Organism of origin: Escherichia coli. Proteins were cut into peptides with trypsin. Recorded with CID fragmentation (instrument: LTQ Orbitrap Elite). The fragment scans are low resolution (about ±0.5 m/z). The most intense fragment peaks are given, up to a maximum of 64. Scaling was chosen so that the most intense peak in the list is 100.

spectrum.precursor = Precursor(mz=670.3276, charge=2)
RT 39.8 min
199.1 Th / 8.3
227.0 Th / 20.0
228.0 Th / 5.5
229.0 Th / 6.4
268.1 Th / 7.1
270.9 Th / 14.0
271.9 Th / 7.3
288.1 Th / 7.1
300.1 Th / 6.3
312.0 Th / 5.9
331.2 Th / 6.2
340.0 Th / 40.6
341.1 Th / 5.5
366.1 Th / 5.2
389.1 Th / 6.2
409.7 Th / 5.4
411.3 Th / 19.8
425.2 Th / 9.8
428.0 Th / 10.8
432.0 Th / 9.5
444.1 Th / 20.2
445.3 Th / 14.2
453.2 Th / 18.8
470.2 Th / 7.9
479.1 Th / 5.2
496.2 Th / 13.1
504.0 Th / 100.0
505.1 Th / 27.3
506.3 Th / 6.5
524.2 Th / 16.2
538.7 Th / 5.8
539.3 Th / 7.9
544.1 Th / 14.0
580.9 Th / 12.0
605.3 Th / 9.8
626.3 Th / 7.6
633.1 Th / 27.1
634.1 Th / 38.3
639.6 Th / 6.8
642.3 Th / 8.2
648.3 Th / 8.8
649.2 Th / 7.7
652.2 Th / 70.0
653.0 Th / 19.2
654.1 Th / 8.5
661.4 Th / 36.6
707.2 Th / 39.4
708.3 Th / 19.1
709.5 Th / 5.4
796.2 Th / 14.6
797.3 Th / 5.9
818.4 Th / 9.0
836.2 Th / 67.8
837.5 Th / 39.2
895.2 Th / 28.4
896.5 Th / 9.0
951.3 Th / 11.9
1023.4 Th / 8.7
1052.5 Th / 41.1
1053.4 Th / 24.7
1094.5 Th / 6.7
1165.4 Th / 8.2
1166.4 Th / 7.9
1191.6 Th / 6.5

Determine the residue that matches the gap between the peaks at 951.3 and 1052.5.
The residue matching the gap of 101.2 is threonine (T), residue mass 101.0.

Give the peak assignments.
544.1 [y5]; 707.2 [y6 +Y]; 836.2 [y7 +E]; 951.3 [y8 +D]; 1052.5 [y9 +T]; 288.1 [b2 +MR]; 389.1 [b3 +T]; 504.0 [b4 +D]; 633.1 [b5 +E]; 796.2 [b6 +Y]; 895.2 [b7 +V]; 1023.4 [b8 +Q]; 1094.5 [b9 +A]; 1165.4 [b10 +A]; 229.0 [y2-NH3]; 300.1 [y3-NH3]; 428.0 [y4-NH3]; 818.4 [y7-H2O]; 409.7 [y7-H2O++]; 270.9 [b2-NH3]; 661.4 [precursor-H2O++]; 505.1 [b4 13C]; 708.3 [y6 13C]; 797.3 [b6 13C]; 1053.4 [y9 13C]

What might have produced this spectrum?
{"MRTDEYVQAAR": "99%"}

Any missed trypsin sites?
1 found, after R2.

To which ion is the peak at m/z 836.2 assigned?
The ion observed at m/z 836.2 is y7. It represents the last 7 residues (EYVQAAR), charge 1+.